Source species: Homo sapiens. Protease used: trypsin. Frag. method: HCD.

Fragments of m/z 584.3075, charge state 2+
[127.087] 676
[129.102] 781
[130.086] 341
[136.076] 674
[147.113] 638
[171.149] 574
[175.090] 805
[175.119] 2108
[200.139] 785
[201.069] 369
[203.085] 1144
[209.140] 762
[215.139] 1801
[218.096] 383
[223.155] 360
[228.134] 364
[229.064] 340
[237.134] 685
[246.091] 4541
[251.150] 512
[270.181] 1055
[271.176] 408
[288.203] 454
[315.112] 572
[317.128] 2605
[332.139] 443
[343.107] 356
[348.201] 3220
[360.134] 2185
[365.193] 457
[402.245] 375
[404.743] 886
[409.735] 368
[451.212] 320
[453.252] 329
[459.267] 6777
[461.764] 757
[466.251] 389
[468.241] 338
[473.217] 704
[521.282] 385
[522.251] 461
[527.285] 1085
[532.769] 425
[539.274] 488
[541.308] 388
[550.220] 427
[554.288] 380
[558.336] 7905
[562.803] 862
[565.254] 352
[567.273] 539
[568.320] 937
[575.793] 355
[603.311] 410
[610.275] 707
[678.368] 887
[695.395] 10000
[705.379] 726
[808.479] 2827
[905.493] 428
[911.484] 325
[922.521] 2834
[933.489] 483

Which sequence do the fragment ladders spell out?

The uncharged mass of the precursor at m/z 584.3075 (2+) is 1166.600 Da.

y ions read from the C-terminal end; the starting point is water plus a proton (19.018):
y1 175.119: +156.101 = R
y2 288.203: +113.084 = L/I
y3 402.245: +114.042 = N
y4 459.267: +57.022 = G
y5 558.336: +99.069 = V
y6 695.395: +137.059 = H
y7 808.479: +113.084 = L/I
y8 922.521: +114.042 = N
Gap from the last y ion to MH+: 245.09 = a gap that may be M + N (this step gives no order)

b series | from N-terminus | start H+ (1.007):
b2 246.091: +245.084 = a gap that may be M + N (this step gives no order)
b3 360.134: +114.043 = N
b4 473.217: +113.083 = L/I
b5 610.275: +137.058 = H

So far the sequence reads <gap 245.084>NLHVGNLR, with masses in place of the unread parts. Any L could be I.

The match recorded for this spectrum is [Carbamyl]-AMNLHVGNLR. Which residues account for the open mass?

[Carbamyl]-AM accounts for the 245.084 gap (calc. 245.083).
Its calculated mass is 1166.598 Da, and the precursor gives 1166.600.

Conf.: 0.99
Fragment assignments: y6 = 695.395, y5 = 558.336, y4 = 459.267, b2 = 246.091, y6^2 = 348.201, y8 = 922.521, y7 = 808.479, b3 = 360.134, y1 = 175.119, y9^2 = 527.285, y6-NH3 = 678.368, y7^2 = 404.743, internal NL-CO = 200.139, internal HV-CO = 209.140, y8^2 = 461.764, b5 = 610.275, b4 = 473.217, internal HV = 237.134, internal LH = 251.150, internal NLH = 365.193, y2 = 288.203, a3 = 332.139, y8-NH3 = 905.493, y2-NH3 = 271.176, y5-NH3 = 541.308, a2 = 218.096, y3 = 402.245, internal NL = 228.134, internal LH-CO = 223.155, b3-NH3 = 343.107, precursor-NH3^2 = 575.793, y8-NH3^2 = 453.252